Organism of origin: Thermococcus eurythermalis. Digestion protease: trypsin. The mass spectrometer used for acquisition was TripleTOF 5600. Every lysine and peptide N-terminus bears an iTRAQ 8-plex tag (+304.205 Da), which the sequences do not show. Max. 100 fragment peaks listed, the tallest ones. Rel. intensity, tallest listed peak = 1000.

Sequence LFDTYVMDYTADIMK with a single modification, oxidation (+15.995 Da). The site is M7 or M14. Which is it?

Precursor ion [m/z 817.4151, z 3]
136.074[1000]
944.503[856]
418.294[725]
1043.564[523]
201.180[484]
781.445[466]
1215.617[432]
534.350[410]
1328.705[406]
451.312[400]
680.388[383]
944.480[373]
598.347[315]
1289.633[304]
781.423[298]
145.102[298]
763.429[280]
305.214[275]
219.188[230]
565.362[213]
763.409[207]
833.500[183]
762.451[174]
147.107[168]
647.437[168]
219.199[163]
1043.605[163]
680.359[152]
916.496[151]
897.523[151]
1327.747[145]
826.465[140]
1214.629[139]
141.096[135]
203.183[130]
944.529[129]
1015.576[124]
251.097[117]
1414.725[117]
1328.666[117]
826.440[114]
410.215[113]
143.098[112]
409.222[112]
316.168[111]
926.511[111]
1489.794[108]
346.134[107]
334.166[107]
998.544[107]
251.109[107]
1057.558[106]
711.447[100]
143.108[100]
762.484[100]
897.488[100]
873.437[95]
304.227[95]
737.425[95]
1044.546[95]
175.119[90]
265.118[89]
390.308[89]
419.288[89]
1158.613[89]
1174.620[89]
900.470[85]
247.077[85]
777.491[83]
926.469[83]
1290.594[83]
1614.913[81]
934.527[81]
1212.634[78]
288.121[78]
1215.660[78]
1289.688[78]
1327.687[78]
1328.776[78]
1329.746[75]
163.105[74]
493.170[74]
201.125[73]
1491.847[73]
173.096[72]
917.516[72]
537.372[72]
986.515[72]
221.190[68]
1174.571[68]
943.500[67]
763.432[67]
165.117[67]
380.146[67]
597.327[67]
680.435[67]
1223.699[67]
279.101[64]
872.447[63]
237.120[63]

Looking at y2 at 598.347, y4 at 826.465 and b8 at 1289.633, the match is with M14, not with M7. The peptide is LFDTYVMDYTADIM(ox)K; the site is M14.

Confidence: secure, 99%
Ion assignments:
* 136.074 = imm(Y)
* 380.146 = internal-DTY
* 390.308 = a1
* 418.294 = b1
* 451.312 = y1
* 534.350 = y2-CH4SO
* 537.372 = a2
* 565.362 = b2
* 598.347 = y2
* 647.437 = y3-CH4SO
* 680.388 = b3
* 711.447 = y3
* 763.429 = b4-H2O
* 781.445 = b4
* 826.465 = y4
* 833.500 = y5-CH4SO
* 897.488 = y5
* 926.511 = b5-H2O
* 944.503 = b5
* 998.544 = y6
* 1015.576 = a6
* 1043.564 = b6
* 1174.620 = b7
* 1212.634 = y8-CH4SO
* 1289.633 = b8